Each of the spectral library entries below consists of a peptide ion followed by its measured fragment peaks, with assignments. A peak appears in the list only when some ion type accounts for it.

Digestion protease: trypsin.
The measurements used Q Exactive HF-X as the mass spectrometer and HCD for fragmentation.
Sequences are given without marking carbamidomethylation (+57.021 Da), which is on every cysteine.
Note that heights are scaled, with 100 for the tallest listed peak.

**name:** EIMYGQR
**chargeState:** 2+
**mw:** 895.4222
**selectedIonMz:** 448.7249
        Peak     Peak m/z           RA   assignment
           1     101.0726          7.2        Imm-Q
           2     102.0569         11.4           a1
           3     104.0547         55.3        Imm-M
           4     136.0777         66.7        Imm-Y
           5     175.1218         23.1           y1
           6     215.1422         89.3           a2
           7     225.1266          8.2       b2-H2O
           8     243.1373         22.4           b2
           9     343.1767         10.6       y3-NH3
          10     356.1678         13.0       b3-H2O
          11     360.2040         86.8           y3
          12     506.2395          7.7       y4-NH3
          13     523.2697        100.0           y4
          14     654.3113         94.3           y5
Estimated confidence: 0.95

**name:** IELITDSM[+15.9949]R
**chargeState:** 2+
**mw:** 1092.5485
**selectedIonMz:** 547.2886
        Peak     Peak m/z           RA   assignment
           1     102.0567          7.9        Imm-E
           2     175.1214          8.2           y1
           3     215.1420         58.4           a2
           4     243.1371        100.0           b2
           5     345.1925          7.1     y3-CH4SO
           6     356.2227         28.9           b3
           7     409.1925         10.6           y3
           8     460.2204          3.8     y4-CH4SO
           9     524.2192          9.7           y4
          10     561.2701         28.6     y5-CH4SO
          11     625.2691         50.5           y5
          12     674.3577         21.6     y6-CH4SO
          13     738.3541         27.5           y6
          14     787.4420         38.0     y7-CH4SO
          15     851.4403         36.0           y7
          16     916.4871          8.3     y8-CH4SO
          17     980.4837          8.5           y8
Estimated confidence: 0.99

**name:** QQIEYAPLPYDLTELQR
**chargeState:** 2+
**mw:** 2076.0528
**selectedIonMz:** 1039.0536
        Peak     Peak m/z           RA   assignment
           1     101.0728          7.0           a1
           2     136.0776         24.3        Imm-Y
           3     175.1212         11.5           y1
           4     215.1425          5.0  internal LT
           5     239.1174         12.6       b2-H2O
           6     240.1002         18.2       b2-NH3
           7     242.1532          4.2  internal QI
           8     243.1372         14.2  internal IE
           9     257.1275         30.0           b2
          10     303.1813          4.1           y2
          11     352.2042          9.8       b3-H2O
          12     353.1862         30.2       b3-NH3
          13     370.2137         13.2           b3
          14     406.2036          6.7 internal IEY
          15     416.2679          5.1           y3
          16     481.2469         13.5       b4-H2O
          17     482.2311         41.4       b4-NH3
          18     499.2596          7.1           b4
          19     567.8022          4.4         y9^2
          20     644.3115          9.1       b5-H2O
          21     645.2993         14.5       b5-NH3
          22     646.3599          3.8           y5
          23     662.3246          7.3           b5
          24     705.3644          3.7           a6
          25     715.3464         13.0       b6-H2O
          26     716.3401         11.3       b6-NH3
          27     733.3606         10.7           b6
          28     759.4485         13.1           y6
          29     874.4704          4.3           y7
          30    1030.0413         26.2   prec-H2O^2
          31    1134.5920         44.2           y9
          32    1247.6871          3.7          y10
          33    1344.7343        100.0          y11
          34    1415.7686         31.3          y12
          35    1578.8300         14.5          y13
          36    1707.8828          8.0          y14
          37    1820.9504          4.4          y15
Estimated confidence: 0.99

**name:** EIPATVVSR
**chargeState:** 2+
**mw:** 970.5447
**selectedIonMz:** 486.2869
        Peak     Peak m/z           RA   assignment
           1     102.0568         12.0           a1
           2     158.0948          7.7       y1-NH3
           3     175.1214        100.0           y1
           4     215.1420         82.9           a2
           5     225.1260          7.7       b2-H2O
           6     243.1375          9.4           b2
           7     270.1487          8.8 internal PAT
           8     356.2159         35.6     y7-H2O^2
           9     361.2225         18.5           y3
          10     365.2211         95.0         y7^2
          11     460.2943         15.9           y4
          12     561.3436         58.9           y5
          13     632.3830         35.1           y6
          14     729.4350         82.5           y7
Estimated confidence: 0.99

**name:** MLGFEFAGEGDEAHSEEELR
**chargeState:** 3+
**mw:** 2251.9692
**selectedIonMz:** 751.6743
        Peak     Peak m/z           RA   assignment
           1     104.0545         21.6        Imm-M
           2     120.0825         25.5        Imm-F
           3     175.1211         11.9           y1
           4     217.1397        100.0           a2
           5     245.1351         34.3           b2
           6     288.2063         15.0           y2
           7     302.1573         24.7           b3
           8     334.1442         12.2 internal GFE
           9     546.2961          7.0           y4
          10     636.2850         12.0        y11^2
          11     729.3196         36.2        y13^2
          12     762.3712         21.1           y6
          13     764.8392         36.7        y14^2
          14     838.3723         33.4        y15^2
          15     893.8913         11.2    y16-H2O^2
          16     899.4360         16.9           y7
          17     902.8990         18.3        y16^2
          18     970.4686         10.2           y8
          19    1004.9424         30.7        y18^2
          20    1271.5656         13.2          y11
          21    1457.6287         10.3          y13
          22    1528.6611          6.2          y14
Estimated confidence: 0.99

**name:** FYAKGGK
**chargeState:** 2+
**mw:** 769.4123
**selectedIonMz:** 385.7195
        Peak     Peak m/z           RA   assignment
           1     120.0826         97.1        Imm-F
           2     129.1041          5.7       y1-H2O
           3     130.0880          2.4       y1-NH3
           4     136.0775         59.4        Imm-Y
           5     147.1148          3.3           y1
           6     187.1111          2.7       y2-NH3
           7     207.1161          1.9 internal YA-CO
           8     235.1114          1.5  internal YA
           9     283.1479         47.9           a2
          10     311.1429          5.8           b2
          11     372.2279          1.7       y4-NH3
          12     389.2554         12.3           y4
          13     443.2687          3.9       y5-NH3
          14     460.2937        100.0           y5
          15     623.3593         38.0           y6
Estimated confidence: 0.90